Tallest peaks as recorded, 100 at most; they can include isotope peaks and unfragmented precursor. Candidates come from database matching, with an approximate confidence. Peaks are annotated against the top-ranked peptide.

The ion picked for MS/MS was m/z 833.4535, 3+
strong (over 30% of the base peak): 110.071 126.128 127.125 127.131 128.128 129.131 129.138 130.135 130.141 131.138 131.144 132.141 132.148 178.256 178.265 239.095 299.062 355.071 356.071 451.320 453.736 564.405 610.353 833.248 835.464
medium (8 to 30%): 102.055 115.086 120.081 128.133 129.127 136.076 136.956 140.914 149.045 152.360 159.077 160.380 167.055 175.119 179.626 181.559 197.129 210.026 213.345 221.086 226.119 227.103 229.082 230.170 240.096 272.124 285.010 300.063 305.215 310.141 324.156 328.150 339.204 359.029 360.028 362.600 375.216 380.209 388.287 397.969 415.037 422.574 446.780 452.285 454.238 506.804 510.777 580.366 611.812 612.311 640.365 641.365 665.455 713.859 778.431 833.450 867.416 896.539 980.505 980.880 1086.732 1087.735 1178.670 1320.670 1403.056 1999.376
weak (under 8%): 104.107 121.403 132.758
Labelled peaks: y1 +K[TMTpro] = 451.320; y2 +L = 564.405; y3 +T = 665.455; y7 = 1178.670; y14(2+) = 980.505; b1 +[TMTpro]-F = 452.285; b3 +SA = 610.353; b5 +PQ = 835.464; b9 = 1320.670; prec(3+) = 833.450; int PET-18 = 310.141; int PET = 328.150; int PQI = 339.204; imm. E = 102.055; imm. F = 120.081; tag ion = 305.215; reporter ion = 126.128; reporter ion = 127.125; reporter ion = 127.131; reporter ion = 128.128; reporter ion = 128.133; reporter ion = 129.127; reporter ion = 129.131; reporter ion = 129.138; reporter ion = 130.135; reporter ion = 130.141; reporter ion = 131.138; reporter ion = 131.144; reporter ion = 132.141; reporter ion = 132.148
Possible sequences:
* [TMTpro]-FSAPQIENEPETWTLK[TMTpro] - secure
Mods: a TMTpro tag on the N-terminus and a TMTpro tag on K16
Chemical formula: C102[13C]14H178N22[15N]4O34
Observed mass: 2497.339 Da
Residues whose order the peaks leave open: P4-Q5, I6-E9, P10-W13

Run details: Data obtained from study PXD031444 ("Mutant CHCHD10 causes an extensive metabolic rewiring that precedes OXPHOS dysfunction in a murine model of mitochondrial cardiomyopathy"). Species: Mus musculus. The sample: material: heart. The protease here was trypsin. Instrument and fragmentation method: Orbitrap Fusion Lumos, HCD.